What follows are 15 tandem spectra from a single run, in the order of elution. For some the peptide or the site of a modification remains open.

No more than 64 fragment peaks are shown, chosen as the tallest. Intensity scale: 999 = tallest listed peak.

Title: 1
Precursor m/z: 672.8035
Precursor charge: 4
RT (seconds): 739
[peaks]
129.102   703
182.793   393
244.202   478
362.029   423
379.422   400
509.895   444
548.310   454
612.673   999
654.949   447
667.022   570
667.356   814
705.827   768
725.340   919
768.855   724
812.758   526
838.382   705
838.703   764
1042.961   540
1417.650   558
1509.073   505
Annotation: none
Putative peptide: unassigned

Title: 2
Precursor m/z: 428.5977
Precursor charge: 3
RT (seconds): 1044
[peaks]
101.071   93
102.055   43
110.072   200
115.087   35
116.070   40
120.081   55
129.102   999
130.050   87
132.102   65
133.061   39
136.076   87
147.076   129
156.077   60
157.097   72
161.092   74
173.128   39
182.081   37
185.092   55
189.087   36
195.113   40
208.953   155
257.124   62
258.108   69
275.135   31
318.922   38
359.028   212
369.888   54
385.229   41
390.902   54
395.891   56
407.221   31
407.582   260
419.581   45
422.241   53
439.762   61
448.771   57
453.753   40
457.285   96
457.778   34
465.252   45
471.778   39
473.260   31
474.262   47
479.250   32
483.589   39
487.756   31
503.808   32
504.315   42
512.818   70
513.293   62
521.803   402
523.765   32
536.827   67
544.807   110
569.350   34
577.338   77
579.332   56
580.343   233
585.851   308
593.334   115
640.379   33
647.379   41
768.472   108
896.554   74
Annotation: none
Putative peptide: no confident match

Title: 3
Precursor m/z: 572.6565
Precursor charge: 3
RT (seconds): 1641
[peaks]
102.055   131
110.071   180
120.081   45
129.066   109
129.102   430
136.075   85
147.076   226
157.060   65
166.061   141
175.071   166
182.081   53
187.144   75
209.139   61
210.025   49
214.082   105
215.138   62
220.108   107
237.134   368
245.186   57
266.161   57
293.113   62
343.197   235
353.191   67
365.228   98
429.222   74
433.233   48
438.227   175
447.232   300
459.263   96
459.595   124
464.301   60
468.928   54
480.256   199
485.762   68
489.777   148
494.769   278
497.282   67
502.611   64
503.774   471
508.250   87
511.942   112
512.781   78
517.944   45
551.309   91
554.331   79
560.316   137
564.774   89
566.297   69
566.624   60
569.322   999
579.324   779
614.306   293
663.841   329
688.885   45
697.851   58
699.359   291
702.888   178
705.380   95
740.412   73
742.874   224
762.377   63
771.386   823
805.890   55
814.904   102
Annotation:
245.186,y2 +LL
569.322,y10^2
740.412,y13^2 +KVD
237.134,b2 +VH
365.228,b3 +K
464.301,b4 +V
579.324,b5 +D
560.316,y10-H2O^2
209.139,a2
343.197,internal KVD
480.256,internal HKVD
497.282,internal DPRK
705.380,internal PRKDAH
110.071,immonium H
Putative peptide: VHKVDPRKDAHSTLL
Confidence: 90%
Lower-ranked matches: nothing close
Mods: none | Theoretical neutral mass: 1714.9479 Da | Residues whose order the peaks leave open: V1-H2, P6-T13

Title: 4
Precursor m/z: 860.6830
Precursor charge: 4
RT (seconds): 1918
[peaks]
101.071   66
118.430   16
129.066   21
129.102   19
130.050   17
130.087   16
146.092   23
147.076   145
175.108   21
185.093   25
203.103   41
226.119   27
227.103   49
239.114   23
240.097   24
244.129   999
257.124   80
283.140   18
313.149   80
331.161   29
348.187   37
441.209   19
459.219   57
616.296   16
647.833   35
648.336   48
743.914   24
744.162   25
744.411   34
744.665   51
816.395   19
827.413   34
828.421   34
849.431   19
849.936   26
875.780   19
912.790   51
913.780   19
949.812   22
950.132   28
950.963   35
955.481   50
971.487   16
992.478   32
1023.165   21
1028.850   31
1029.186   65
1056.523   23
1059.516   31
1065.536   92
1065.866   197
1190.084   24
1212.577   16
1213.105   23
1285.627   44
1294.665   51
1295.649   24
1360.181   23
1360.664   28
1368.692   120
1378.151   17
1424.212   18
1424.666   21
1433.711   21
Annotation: none
Putative peptide: no peptide assigned

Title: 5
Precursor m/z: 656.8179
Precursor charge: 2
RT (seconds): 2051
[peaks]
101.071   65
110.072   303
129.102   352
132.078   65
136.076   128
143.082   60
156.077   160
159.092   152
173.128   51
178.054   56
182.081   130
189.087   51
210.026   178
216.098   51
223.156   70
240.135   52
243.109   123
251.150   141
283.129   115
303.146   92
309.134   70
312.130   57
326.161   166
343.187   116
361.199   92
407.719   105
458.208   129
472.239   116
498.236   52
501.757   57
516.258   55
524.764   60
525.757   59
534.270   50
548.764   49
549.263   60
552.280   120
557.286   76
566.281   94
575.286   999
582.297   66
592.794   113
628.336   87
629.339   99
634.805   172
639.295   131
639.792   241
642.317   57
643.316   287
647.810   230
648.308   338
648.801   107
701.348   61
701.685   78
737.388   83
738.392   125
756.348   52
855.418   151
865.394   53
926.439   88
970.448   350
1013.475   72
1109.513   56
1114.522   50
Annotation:
182.081,y1 +Y
283.129,y2 +T
756.348,y6
855.418,y7 +V
970.448,y8 +D
343.187,b2 +WR
458.208,b3 +D
557.286,b4 +V
407.719,b6^2 +TR
472.239,b7^2 +E
566.281,b9^2 +ST
1109.513,y9-NH3
326.161,b2-NH3
926.439,b7-NH3
1013.475,b8-NH3
1114.522,b9-NH3
647.810,prec-H2O^2
648.308,prec-NH3^2
136.076,immonium Y
159.092,immonium W
Putative peptide: WRDVTRESTY
Confidence: 98%
Lower-ranked matches: nothing close
Mods: none | Theoretical neutral mass: 1311.6208 Da | Residues whose order the peaks leave open: W1-R2, T5-R6

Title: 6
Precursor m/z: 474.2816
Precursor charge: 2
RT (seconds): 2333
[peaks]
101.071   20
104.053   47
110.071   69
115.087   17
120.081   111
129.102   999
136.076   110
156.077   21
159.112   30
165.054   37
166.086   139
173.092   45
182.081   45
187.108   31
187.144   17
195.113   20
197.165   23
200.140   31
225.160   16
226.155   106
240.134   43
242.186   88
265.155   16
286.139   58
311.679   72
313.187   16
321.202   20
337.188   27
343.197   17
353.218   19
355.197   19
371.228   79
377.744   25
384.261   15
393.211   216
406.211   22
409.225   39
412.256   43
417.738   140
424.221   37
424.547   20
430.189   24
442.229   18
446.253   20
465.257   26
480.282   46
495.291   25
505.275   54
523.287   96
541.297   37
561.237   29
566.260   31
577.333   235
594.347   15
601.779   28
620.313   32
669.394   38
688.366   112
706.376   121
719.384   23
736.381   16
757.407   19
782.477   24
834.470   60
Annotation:
166.086,y1 +F
265.155,y2 +V
480.282,y4 +KS
577.333,y5 +P
706.376,y6 +E
834.470,y7 +K
417.738,y7^2
242.186,b2 +IK
371.228,b3 +E
782.477,b7
688.366,y6-H2O
409.225,y7-NH3^2
225.160,b2-NH3
353.218,b3-H2O
313.187,internal PKS
337.188,internal KEP-H2O
355.197,internal KEP
412.256,internal PKSV
442.229,internal EPKS
120.081,immonium F
Putative peptide: IKEPKSVF
Confidence: 98%
Lower-ranked matches: nothing close
Mods: none | Theoretical neutral mass: 946.5488 Da | Residues whose order the peaks leave open: K5-S6

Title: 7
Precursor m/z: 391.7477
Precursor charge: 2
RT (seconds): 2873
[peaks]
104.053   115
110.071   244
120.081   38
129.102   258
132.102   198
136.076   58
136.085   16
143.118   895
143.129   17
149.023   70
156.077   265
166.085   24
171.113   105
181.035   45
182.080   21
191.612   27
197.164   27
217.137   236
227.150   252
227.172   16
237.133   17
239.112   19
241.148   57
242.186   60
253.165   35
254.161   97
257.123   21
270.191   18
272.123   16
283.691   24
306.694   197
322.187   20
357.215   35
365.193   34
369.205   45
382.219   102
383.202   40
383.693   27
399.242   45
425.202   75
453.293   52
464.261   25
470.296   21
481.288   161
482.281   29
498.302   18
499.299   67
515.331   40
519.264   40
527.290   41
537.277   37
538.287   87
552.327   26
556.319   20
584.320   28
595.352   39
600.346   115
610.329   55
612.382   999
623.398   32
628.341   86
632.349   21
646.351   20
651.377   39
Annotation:
132.102,y1 +L
515.331,y5
612.382,y6 +P
306.694,y6^2
171.113,b2 +GI
481.288,b5 +PGR
241.148,b5^2
552.327,b6 +A
498.302,y5-NH3
595.352,y6-NH3
464.261,b5-NH3
143.118,a2
453.293,a5
382.219,internal PGRA
Putative peptide: GIPGRAVL
Confidence: 65%
Lower-ranked matches: GIPRQVL [15%]
More than one peptide fits the precursor and some of the fragments.

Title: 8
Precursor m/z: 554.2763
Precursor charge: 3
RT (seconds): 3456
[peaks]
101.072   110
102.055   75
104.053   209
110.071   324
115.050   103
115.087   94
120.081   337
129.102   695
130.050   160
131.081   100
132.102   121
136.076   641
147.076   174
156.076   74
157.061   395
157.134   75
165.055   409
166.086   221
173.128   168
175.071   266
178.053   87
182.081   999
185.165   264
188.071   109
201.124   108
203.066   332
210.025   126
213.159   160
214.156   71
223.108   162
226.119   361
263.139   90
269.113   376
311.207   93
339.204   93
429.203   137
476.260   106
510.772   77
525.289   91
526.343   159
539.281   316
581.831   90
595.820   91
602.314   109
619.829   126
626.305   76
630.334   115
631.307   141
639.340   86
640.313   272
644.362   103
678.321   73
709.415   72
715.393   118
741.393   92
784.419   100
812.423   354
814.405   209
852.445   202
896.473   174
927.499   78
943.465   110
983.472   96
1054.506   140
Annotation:
182.081,y1 +Y
269.113,y2 +S
203.066,b2 +SD
678.321,b7
983.472,b10 +PAH
1054.506,b11 +A
640.313,b13^2 +PQ
631.307,b13-H2O^2
175.071,a2
226.119,internal GPA
339.204,internal PQI
101.072,immonium Q
110.071,immonium H
136.076,immonium Y
Putative peptide: SDGPALHPAHAPQISY
Confidence: 90%
Lower-ranked matches: nothing close
Mods: none | Theoretical neutral mass: 1659.8005 Da | Residues whose order the peaks leave open: S1-D2, G3-H7, P8-H10, P12-Q13

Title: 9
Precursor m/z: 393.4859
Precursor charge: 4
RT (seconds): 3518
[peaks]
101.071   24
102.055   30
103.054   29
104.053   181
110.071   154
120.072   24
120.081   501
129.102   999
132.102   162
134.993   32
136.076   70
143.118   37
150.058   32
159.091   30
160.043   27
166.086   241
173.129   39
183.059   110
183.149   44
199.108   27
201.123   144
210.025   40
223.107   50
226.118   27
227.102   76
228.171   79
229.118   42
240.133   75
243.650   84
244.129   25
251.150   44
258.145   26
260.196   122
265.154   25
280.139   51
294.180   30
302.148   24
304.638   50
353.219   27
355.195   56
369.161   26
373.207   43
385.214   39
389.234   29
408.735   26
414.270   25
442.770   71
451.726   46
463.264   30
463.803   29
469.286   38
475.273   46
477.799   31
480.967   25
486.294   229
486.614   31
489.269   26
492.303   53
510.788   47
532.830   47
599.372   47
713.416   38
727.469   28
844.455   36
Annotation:
132.102,y1 +L
260.196,y2 +K
389.234,y3 +E
486.294,y4 +P
243.650,y4^2
599.372,y5 +L
727.469,y6 +K
844.455,b7
102.055,immonium E
104.053,immonium M
Putative peptide: MKEKDIVKLPEKL
Confidence: 98%
Lower-ranked matches: nothing close
Mods: none | Theoretical neutral mass: 1569.9164 Da | Residues whose order the peaks leave open: M1-V7

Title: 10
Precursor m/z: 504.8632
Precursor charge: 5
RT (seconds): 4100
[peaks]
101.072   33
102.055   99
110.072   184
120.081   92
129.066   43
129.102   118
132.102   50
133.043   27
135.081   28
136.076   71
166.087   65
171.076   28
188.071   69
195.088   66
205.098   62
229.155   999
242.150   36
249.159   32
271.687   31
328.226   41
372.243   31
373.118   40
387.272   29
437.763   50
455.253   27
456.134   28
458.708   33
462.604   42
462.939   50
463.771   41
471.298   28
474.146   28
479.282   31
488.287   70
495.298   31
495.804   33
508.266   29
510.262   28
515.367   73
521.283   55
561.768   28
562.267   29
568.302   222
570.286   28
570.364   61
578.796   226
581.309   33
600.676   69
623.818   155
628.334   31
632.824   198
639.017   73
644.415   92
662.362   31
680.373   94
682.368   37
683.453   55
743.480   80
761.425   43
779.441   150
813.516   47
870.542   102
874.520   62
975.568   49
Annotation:
132.102,y1 +L
387.272,y3 +RV
515.367,y4 +K
644.415,y5 +E
743.480,y6 +V
372.243,y6^2
129.102,b2^2 +KK
471.298,b4 +DV
570.364,b5 +V
683.453,b6 +L
102.055,immonium E
133.043,immonium C(cam)
Putative peptide: KKDVVLIDDDVEC(cam)TM(ox)VEKRVL
Confidence: 90%
Lower-ranked matches: nothing close
Mods: carbamidomethylation on C13 and oxidation on M15 | Theoretical neutral mass: 2519.2975 Da | Residues whose order the peaks leave open: D3-V4, I7-M15, R19-V20

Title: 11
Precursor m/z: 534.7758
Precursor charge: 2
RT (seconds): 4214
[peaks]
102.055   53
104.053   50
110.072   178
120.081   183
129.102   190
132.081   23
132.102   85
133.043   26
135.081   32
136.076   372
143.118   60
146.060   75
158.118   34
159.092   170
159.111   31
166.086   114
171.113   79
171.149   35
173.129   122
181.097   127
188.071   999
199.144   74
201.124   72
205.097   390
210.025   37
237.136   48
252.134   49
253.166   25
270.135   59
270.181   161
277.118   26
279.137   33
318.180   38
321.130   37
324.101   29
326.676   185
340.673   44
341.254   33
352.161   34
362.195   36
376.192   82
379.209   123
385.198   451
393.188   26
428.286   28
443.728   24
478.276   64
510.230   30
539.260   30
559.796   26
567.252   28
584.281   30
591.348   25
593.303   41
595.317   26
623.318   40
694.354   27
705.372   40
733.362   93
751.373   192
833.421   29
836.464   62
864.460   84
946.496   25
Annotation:
205.097,y1 +W
318.180,y2 +L
379.209,b3 +IQH
478.276,b4 +V
593.303,b5 +D
694.354,b6 +T
751.373,b7 +G
376.192,b7^2
864.460,b8 +L
733.362,b7-H2O
836.464,a8
352.161,internal HVD
110.072,immonium H
159.092,immonium W
Putative peptide: IQHVDTGLW
Confidence: 95%
Lower-ranked matches: nothing close
Mods: none | Theoretical neutral mass: 1067.5400 Da | Residues whose order the peaks leave open: I1-H3

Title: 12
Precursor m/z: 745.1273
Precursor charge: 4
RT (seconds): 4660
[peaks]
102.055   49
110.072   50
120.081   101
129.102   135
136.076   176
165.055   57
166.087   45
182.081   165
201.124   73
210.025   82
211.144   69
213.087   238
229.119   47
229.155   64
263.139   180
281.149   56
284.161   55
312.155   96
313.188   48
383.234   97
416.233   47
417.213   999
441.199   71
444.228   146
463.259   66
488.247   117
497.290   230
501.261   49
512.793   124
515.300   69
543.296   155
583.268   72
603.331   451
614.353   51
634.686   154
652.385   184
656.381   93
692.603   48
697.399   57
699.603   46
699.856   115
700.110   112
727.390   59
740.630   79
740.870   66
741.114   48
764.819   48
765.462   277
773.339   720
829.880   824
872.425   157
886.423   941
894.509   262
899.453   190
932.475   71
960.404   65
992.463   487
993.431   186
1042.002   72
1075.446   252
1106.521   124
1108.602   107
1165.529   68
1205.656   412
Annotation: none
Putative peptide: not identified

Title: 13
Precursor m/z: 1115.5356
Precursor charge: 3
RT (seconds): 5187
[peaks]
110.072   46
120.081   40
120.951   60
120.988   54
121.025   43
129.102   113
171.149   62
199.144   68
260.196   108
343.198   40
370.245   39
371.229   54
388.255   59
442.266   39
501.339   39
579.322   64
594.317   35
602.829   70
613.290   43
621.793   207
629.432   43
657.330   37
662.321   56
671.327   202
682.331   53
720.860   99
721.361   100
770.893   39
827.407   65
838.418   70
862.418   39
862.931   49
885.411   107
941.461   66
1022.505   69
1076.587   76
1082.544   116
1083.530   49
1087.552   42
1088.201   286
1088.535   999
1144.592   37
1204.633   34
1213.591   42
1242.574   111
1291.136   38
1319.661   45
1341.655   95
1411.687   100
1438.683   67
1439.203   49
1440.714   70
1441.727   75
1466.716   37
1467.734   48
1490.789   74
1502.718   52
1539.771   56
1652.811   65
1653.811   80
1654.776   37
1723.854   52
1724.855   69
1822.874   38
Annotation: none
Putative peptide: no peptide assigned

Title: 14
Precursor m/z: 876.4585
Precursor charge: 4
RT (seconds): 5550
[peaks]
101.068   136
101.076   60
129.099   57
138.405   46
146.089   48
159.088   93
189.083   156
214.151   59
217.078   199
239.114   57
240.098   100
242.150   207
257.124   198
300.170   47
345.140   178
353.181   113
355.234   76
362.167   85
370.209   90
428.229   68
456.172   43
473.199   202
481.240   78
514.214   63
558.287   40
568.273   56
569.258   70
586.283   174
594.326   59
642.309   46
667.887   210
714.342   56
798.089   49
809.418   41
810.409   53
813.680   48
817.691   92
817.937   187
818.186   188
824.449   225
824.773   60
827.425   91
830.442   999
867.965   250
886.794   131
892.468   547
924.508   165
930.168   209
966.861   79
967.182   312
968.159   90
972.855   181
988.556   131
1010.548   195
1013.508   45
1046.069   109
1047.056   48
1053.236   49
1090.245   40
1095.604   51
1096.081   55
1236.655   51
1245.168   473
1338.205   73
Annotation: none
Putative peptide: no confident match

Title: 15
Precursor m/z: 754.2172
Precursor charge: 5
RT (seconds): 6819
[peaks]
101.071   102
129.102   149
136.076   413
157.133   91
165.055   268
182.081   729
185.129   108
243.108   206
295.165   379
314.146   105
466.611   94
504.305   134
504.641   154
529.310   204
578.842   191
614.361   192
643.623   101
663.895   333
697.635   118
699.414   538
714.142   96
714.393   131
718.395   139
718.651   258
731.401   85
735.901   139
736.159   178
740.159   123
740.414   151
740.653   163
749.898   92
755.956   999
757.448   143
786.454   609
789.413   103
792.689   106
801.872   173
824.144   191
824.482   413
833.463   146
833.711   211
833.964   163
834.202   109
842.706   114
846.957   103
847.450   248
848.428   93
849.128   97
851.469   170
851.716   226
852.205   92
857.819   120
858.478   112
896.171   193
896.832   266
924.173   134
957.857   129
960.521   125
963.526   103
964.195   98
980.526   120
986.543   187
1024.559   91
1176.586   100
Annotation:
182.081,y1 +Y
295.165,y2 +L
731.401,y34^5
529.310,b10^2
578.842,b11^2 +V
614.361,b12^2 +A
663.895,b13^2 +V
699.414,b14^2 +A
466.611,b14^3
755.956,b15^2 +I
504.305,b15^3
786.454,b23^3
824.144,b24^3 +L
857.819,b25^3 +T
896.171,b26^3 +D
963.526,b28^3 +TT
157.133,internal AI-CO
185.129,internal AI
243.108,internal NQ
314.146,internal NQA
101.071,immonium Q
136.076,immonium Y
504.641,b15^3 isotope
824.482,b24^3 isotope
Putative peptide: GGKRTSDKVKVAVAIPNRPPDAVLTDTTSLNQAALY
Confidence: 90%
Lower-ranked matches: nothing close
Mods: none | Theoretical neutral mass: 3766.0377 Da | Residues whose order the peaks leave open: K3-K10, P16-V23, S29-A34

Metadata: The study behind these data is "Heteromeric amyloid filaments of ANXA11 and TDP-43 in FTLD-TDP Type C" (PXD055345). Organism: Homo sapiens. Peptides were generated by digestion with chymotrypsin. Spectra were recorded on Q Exactive Plus using HCD fragmentation.